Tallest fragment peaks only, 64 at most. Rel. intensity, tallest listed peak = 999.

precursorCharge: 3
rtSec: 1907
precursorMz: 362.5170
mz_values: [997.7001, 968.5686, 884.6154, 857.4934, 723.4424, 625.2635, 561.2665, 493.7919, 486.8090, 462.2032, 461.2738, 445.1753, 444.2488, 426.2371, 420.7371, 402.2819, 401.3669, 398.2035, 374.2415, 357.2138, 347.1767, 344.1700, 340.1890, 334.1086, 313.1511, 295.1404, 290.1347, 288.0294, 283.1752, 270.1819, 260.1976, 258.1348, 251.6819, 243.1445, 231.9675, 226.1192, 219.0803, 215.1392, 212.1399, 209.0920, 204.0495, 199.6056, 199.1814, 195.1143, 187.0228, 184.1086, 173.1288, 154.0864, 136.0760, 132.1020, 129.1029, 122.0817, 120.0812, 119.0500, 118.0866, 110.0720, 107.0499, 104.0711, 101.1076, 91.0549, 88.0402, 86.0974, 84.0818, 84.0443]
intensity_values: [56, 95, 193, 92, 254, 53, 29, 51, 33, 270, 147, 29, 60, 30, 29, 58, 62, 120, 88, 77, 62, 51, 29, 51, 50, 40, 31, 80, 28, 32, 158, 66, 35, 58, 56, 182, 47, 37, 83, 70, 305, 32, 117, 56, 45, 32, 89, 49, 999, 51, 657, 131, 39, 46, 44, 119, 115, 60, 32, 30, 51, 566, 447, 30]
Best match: KM(+15.99)ADYSNKL (99%)
Modified residues: oxidation on M2
Theoretical neutral mass: 1084.5223 Da
Intensity explained: 47%
Bonds covered: 6 of 8
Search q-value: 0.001
Source protein: Pyruvate dehydrogenase phosphatase regulatory subunit, mitochondrial (PDPR, Q8NCN5)
Protein's organism: Homo sapiens
Peak annotations: 136.0760 imm. Y, 86.0974 imm. L/I, 84.0818 imm. K-NH3, 462.2032 b_4+, 260.1976 y_2+, 461.2738 y_4+, 398.2035 b_4-CH4SO+, 374.2415 y_3+, 212.1399 b_2-CH4SO+, 357.2138 y_3-NH3+, 347.1767 b_3+, 444.2488 y_4-NH3+, 625.2635 b_5+, 132.1020 y_1+, 88.0402 imm. D, 334.1086 internal M(+15.99)AD, 101.1076 a_1+, 561.2665 b_5-CH4SO+, 445.1753 b_4-NH3+, 283.1752 b_3-CH4SO+

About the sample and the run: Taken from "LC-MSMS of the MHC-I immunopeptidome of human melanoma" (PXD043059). The sample was prepared from Homo sapiens. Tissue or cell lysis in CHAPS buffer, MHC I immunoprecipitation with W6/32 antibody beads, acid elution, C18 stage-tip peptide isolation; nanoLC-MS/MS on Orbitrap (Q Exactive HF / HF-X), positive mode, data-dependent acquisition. Conditions of this sample: extract: MHC class I immunoprecipitated peptides. The peptides were analyzed without enzymatic digestion.